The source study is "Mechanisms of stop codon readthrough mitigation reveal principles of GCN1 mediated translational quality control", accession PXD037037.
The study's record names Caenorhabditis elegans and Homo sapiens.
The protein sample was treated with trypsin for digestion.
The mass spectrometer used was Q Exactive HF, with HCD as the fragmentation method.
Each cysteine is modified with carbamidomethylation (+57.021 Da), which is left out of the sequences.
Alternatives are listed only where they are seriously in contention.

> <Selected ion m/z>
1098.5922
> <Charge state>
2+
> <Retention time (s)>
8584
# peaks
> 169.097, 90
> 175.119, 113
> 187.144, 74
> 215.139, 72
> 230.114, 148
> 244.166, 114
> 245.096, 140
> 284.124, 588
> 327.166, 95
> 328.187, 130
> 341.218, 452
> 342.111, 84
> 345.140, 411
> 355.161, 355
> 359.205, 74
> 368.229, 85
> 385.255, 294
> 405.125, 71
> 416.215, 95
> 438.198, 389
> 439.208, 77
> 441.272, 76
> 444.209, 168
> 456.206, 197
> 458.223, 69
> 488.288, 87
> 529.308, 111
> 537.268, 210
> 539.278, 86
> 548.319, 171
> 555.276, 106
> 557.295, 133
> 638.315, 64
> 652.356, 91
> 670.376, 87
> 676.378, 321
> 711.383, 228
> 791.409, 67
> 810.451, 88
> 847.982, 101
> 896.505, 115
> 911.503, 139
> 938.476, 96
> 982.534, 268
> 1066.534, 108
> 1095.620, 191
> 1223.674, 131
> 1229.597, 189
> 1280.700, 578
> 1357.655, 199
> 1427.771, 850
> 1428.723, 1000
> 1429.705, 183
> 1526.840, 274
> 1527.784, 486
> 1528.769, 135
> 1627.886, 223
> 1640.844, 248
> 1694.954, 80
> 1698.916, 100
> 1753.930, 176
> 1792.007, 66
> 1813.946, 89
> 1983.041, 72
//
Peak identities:
175.119  y1
187.144  a2
215.139  b2
284.124  int. PAD
355.161  int. PADA
368.229  y3-NH3
385.255  y3
456.206  int. PADAT
537.268  int. YYPI
548.319  y4
555.276  int. PADATV
711.383  y5
810.451  y6
911.503  y7
982.534  y8
1095.620  y9
1223.674  y10
1280.700  y11
1427.771  y12
1526.840  y13
1627.886  y14
1698.916  y15
1813.946  y16
Call: ITPADATVFGQLATVYYPIR (confident)
Mods: none | Formula: C103H158N24O29 | Calculated mass: 2195.1627 Da | Intensity explained: 44% | Cleavages seen: 16 of 19 | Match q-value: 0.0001 | Observed mass: 2195.170 Da | Order taken from the database: I1-T2, P3-A4, P18-I19